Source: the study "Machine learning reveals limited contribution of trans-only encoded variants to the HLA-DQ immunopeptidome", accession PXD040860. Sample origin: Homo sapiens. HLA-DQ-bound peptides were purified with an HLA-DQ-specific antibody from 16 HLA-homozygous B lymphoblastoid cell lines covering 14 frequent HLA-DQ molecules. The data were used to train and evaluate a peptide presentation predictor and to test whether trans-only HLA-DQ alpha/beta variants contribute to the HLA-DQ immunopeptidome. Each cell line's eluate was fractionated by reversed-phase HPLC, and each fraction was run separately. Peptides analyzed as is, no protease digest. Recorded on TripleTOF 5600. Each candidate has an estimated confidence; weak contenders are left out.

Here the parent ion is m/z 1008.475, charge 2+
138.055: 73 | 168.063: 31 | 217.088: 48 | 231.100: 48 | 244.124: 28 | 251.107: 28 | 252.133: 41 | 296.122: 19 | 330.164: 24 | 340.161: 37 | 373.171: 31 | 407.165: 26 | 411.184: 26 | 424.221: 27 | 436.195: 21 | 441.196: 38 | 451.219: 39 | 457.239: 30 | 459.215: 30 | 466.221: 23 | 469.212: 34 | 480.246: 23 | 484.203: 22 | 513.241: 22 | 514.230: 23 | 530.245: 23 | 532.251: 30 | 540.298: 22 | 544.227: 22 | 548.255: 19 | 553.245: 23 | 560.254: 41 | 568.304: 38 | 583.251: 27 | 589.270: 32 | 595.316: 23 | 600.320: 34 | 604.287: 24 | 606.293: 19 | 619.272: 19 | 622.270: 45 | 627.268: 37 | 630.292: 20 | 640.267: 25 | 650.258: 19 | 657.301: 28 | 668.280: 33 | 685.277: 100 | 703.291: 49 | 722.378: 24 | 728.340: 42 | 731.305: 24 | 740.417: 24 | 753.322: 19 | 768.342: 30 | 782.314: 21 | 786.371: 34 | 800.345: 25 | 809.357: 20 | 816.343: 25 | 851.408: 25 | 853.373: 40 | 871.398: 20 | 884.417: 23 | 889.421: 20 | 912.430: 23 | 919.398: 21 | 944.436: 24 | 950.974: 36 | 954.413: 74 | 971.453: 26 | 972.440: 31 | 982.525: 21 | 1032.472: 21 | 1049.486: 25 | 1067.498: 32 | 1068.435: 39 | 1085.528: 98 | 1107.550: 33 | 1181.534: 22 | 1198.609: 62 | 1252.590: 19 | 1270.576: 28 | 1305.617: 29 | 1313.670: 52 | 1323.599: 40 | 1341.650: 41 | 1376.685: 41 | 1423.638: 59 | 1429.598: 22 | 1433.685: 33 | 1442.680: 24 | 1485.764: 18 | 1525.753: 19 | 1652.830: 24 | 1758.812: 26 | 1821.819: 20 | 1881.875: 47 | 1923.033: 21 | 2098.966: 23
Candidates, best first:
* EDKESNPATINAATELDTP (confidence 0.98)
Mods: none
Formula: C83H134N22O36
Monoisotopic mass: 2014.9331 Da
Matched intensity: 31%
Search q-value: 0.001
Neutral mass: 2014.935 Da
Explained peaks: {"1313.670": "y13", "373.171": "b3", "703.291": "b6", "800.345": "b7", "871.398": "b8", "972.440": "b9", "1085.528": "b10", "1270.576": "b12", "1341.650": "b13", "1442.680": "b14", "786.371": "b15++", "657.301": "y6-H2O", "728.340": "y7-H2O", "1198.609": "y12-H2O", "484.203": "b4-H2O", "685.277": "b6-H2O", "853.373": "b8-H2O", "954.413": "b9-H2O", "1067.498": "b10-H2O", "1181.534": "b11-H2O", "1252.590": "b12-H2O", "1323.599": "b13-H2O", "944.436": "a9", "459.215": "int TELD"}